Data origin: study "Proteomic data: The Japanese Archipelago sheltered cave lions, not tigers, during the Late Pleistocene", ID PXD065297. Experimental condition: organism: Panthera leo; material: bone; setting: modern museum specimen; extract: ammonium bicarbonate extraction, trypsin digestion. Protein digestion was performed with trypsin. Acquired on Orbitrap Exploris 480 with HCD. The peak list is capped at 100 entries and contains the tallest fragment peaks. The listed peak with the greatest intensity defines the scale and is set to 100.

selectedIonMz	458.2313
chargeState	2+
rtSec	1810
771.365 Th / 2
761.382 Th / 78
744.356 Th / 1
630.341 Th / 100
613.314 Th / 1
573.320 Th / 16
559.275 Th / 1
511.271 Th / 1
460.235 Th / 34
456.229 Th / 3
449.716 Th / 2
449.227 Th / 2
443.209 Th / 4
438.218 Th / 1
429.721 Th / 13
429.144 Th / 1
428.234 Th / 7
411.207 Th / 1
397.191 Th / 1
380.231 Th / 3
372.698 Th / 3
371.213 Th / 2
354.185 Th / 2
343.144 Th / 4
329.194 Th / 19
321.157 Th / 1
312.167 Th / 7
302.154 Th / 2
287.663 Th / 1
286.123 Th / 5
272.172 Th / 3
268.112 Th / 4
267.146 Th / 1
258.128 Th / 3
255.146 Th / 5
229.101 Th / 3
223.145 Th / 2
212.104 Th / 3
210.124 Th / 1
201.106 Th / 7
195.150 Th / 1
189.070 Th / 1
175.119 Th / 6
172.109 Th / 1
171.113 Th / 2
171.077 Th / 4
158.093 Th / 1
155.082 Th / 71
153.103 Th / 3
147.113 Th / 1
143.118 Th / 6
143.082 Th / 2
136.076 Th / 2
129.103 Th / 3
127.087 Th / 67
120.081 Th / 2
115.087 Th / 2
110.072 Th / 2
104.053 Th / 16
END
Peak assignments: y1 +R 175.119; y2 +P 272.172; y3 +G 329.194; y4 +M 460.235; y5 +L 573.320; y6 +G 630.341; y7 +M 761.382; y8^2 +P 429.721; b2 +GP 155.082; b3 +M 286.123; b4 +G 343.144; b5 +L 456.229; y1-17 158.093; y2-17 255.146; y3-17 312.167; y4-17 443.209; y6-17 613.314; y7-17 744.356; b3-18 268.112; b5-18 438.218; a2 127.087; a3 258.128; a5 428.234; precursor-18^2 449.227; precursor-17^2 449.716; GL-28 internal 143.118; GL internal 171.113; MG internal 189.070; PM-28 internal 201.106; PM internal 229.101; MGL internal 302.154; imm M 104.053
Best match: GPMGLMGPR, firm
PTMs: none
Elemental formula: C38H66N12O10S2
Mass error: +1.5 ppm
Intensity explained: 91%
Protein: Collagen type I alpha 2 chain (COL1A2, A0A8C8XMR9)
Residues: 92-100
Residues the ladder does not order: none